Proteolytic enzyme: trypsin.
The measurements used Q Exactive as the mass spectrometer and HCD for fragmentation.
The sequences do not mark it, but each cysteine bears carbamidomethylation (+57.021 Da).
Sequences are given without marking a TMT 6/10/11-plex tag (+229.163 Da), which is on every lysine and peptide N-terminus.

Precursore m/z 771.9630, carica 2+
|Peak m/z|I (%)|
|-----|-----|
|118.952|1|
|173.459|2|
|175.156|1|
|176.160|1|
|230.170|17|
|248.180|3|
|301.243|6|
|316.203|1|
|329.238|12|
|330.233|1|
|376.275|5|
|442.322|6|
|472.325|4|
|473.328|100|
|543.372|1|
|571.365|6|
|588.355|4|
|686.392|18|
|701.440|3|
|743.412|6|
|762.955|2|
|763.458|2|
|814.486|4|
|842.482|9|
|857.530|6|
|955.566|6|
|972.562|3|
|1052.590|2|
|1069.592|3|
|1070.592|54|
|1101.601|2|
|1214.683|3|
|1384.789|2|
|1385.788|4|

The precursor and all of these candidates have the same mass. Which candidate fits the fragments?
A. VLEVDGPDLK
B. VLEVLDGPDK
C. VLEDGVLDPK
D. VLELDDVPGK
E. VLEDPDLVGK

Answer: C
Series b and y, matched ions: 9 for A, 9 for B, 16 for C, 7 for D and 9 for E.

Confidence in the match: 0.99
Assignments: [(230.170, "tag ion"), (301.243, "a1"), (329.238, "b1"), (376.275, "y1"), (442.322, "b2"), (473.328, "y2"), (543.372, "a3"), (571.365, "b3"), (588.355, "y3"), (686.392, "b4"), (701.440, "y4"), (743.412, "b5"), (762.955, "prec-H2O²⁺"), (763.458, "prec-H2O²⁺ iso1"), (814.486, "a6"), (842.482, "b6"), (857.530, "y6"), (955.566, "b7"), (972.562, "y7"), (1052.590, "b8-H2O"), (1070.592, "b8"), (1101.601, "y8"), (1214.683, "y9")]